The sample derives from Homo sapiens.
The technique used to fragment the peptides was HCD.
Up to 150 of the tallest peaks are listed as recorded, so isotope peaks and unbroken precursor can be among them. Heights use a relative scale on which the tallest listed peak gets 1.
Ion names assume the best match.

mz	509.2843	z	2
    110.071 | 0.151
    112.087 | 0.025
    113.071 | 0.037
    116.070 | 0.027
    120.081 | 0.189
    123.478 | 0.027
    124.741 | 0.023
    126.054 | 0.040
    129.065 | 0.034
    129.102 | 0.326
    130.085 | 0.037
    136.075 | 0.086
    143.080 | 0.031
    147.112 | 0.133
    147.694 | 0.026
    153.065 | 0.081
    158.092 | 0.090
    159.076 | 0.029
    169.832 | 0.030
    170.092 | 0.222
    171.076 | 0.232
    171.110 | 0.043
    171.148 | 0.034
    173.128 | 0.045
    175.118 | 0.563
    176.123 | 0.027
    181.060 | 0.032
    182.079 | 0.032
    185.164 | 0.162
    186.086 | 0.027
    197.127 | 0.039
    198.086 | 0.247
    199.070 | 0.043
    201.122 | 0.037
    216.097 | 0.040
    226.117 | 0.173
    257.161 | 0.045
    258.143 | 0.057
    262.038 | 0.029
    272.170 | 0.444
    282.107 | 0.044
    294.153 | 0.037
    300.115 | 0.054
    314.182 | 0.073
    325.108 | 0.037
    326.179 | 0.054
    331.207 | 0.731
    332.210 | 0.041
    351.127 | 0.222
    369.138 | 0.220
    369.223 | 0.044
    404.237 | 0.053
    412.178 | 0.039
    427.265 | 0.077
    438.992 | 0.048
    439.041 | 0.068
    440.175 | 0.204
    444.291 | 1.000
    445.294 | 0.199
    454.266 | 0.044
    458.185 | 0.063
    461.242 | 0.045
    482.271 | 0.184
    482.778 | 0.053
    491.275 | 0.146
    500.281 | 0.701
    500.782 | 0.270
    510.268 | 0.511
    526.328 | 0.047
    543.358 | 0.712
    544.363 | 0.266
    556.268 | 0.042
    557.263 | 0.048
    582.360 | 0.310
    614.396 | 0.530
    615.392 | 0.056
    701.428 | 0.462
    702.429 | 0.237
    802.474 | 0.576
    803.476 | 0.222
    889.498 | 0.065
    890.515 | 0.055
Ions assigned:
444.291 y4
331.207 y3
543.358 y5
500.281 precursor-H2O++
802.474 y8
175.118 y1
614.396 y6
701.428 y7
500.782 precursor-H2O++ iso1
544.363 y5 iso1
198.086 b2-H2O
702.429 y7 iso1
803.476 y8 iso1
445.294 y4 iso1
158.092 y1-NH3
427.265 y4-NH3
314.182 y3-NH3
889.498 y9
458.185 b5-NH3
258.143 int SAV
300.115 b3-NH3
526.328 y5-NH3
257.161 y2-NH3
171.110 int AV
199.070 b2-NH3
556.268 b6-H2O
332.210 y3 iso1
216.097 b2
159.076 int SA
176.123 y1 iso1
112.087 Imm-R-NH3
Best candidate: QSTSAVIGVR 99%
Mods: none
Calculated monoisotopic mass: 1016.5615 Da
Share of listed intensity explained: 59%
Backbone bonds with an ion: 8 of 9
Source protein: Inositol hexakisphosphate kinase 2 (IP6K2, Q9UHH9)
Organism: Homo sapiens
Stretches of unproven order: G8-V9